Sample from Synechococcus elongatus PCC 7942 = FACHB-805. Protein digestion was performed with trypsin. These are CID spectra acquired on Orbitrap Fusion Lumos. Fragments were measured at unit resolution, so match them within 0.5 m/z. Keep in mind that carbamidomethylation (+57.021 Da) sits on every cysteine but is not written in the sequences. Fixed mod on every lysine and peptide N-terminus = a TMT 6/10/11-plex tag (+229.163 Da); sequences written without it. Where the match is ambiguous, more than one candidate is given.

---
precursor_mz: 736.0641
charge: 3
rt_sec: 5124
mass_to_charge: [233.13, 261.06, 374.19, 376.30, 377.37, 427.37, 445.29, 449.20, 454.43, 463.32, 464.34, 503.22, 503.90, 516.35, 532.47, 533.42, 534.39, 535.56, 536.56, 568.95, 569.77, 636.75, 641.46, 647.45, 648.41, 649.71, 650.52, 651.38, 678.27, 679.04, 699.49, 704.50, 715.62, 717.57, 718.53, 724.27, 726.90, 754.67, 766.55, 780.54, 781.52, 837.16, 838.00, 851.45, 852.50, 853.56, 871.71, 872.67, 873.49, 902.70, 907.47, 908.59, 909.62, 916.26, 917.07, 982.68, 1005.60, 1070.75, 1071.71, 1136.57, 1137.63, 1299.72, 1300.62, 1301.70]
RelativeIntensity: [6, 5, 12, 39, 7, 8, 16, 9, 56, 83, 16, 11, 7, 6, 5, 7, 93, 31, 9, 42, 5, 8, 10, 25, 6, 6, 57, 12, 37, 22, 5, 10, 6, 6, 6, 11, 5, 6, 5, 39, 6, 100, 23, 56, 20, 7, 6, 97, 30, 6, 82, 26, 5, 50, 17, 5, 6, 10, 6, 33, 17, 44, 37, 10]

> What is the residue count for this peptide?
The peptide has 15 residues.

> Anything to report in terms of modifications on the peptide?
None.

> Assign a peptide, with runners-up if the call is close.
AFQQFPGMYPYLASK (prob. 0.99)

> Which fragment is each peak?
837.16 is b12^2+; 872.67 is b13^2+; 534.39 is y3; 463.32 is y2; 907.47 is y6; 650.52 is b9^2+; 454.43 is y6^2+; 851.45 is b5; 916.26 is b14^2+; 1299.72 is b9; 568.95 is b8^2+; 376.30 is y1; 780.54 is b11^2+; 1300.62 is b9 isotope; 678.27 is y10^2+; 1136.57 is b8; 535.56 is y3 isotope; 908.59 is y6 isotope; 647.45 is y4; 852.50 is b5 isotope; 1137.63 is b8 isotope; 464.34 is y2 isotope; 445.29 is y2-H2O; 503.22 is b7^2+; 1070.75 is y7; 641.46 is b9-H2O^2+; 704.50 is b4; 377.37 is y1 isotope; 516.35 is y3-H2O; 648.41 is y4 isotope; 1005.60 is b7; 1071.71 is y7 isotope

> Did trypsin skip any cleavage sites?
No missed cleavages.

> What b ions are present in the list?
b4, b5, b7, b8, b9, b11, b12, b13 and b14.